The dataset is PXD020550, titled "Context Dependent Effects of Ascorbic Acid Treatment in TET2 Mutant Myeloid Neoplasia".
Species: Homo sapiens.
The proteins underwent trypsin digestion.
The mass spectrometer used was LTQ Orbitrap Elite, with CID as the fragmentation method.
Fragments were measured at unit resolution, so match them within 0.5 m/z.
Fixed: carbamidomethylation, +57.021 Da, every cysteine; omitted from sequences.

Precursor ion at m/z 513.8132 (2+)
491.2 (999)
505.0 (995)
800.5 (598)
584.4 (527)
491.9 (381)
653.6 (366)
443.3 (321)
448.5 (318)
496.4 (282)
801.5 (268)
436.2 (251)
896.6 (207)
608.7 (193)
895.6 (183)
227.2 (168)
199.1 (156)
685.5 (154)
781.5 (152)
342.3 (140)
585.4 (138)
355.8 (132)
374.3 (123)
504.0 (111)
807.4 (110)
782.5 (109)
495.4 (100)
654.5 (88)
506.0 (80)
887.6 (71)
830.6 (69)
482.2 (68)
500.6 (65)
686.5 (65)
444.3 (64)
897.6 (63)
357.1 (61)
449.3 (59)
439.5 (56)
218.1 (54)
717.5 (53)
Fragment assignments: {"y3": 374.3, "y5": 584.4, "y6": 685.5, "y7": 800.5, "b2": 227.2, "b3": 342.3, "b4": 443.3, "b6": 653.6, "b7": 781.5, "b8": 895.6, "y8-NH3": 896.6, "a2": 199.1, "b8++ or y8-H2O++": 448.5, "precursor-H2O++": 505.0, "b4 13C": 444.3, "y5 13C": 585.4, "b6 13C": 654.5, "y6 13C": 686.5, "y7 13C": 801.5, "y8-NH3 13C": 897.6}
Proposed sequence: LLDTPIKNL
Estimated confidence: 99%
Modifications: none
Chemical formula: C47H83N11O14
Monoisotopic mass: 1025.6121 Da
Error: -0.2 ppm
Protein match: Methylcytosine dioxygenase TET2 (TET2, Q6N021)
Location: 1111-1119
Neutral mass: 1025.612 Da
Peptide ends: one end was not made by the enzyme
Order taken from the database: P5-I6